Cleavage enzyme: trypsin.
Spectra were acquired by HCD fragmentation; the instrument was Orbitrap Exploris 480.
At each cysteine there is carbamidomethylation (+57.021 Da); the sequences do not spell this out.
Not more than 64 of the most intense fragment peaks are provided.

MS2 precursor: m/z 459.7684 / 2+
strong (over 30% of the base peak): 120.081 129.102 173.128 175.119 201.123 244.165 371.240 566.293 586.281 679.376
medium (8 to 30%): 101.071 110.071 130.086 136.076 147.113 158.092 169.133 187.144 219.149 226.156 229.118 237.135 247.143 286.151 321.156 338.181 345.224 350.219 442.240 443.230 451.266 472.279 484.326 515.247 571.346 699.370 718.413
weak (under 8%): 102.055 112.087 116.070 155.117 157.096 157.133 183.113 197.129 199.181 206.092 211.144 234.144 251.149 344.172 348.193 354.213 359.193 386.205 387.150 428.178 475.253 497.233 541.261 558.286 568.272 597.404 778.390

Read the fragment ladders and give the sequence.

Precursor record: m/z 459.7684 | charge 2+ | neutral mass 917.522 Da.

y ladder, starting at 19.018 for water plus a proton, read from the C-terminus:
y1 147.113: +128.095 = K
y2 244.165: +97.052 = P
y3 359.193: +115.028 = D
y4 472.279: +113.086 = L/I
y5 571.346: +99.067 = V
y6 718.413: +147.067 = F
Last y ion to MH+: 200.12 = possibly L/I + S, or T + V (order not shown)

b ions: N-terminus first, starting mass one proton (1.007):
b2 201.123: +200.116 = possibly L/I + S, or T + V (order not shown)
b3 348.193: +147.070 = F

Reading, N- to C-terminus: <gap 200.116>FVLDPK (unresolved stretches are given as masses). L stands for leucine or isoleucine, which have the same mass.

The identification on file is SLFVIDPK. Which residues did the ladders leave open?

- SL: calculated 200.116, observed 200.116
The peptide's calculated mass is 917.522 Da.

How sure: very strong, 99%
Peak assignments: 147.113 (y1+), 244.165 (y2+), 359.193 (y3+), 472.279 (y4+), 571.346 (y5+), 718.413 (y6+), 201.123 (b2+), 348.193 (b3+), 129.102 (y1-H2O+), 130.086 (y1-NH3+), 226.156 (y2-H2O+), 183.113 (b2-H2O+), 173.128 (a2+), 475.253 (int. FVID), 120.081 (imm. F)
Likely co-fragmented peptide: KADAEAILDIYR (3+), giving 175.119 (y1+), 338.181 (y2+), 386.205 (b4+), 451.266 (y3+), 515.247 (b5+), 566.293 (y4+), 586.281 (b6+), 679.376 (y5+), 699.370 (b7+)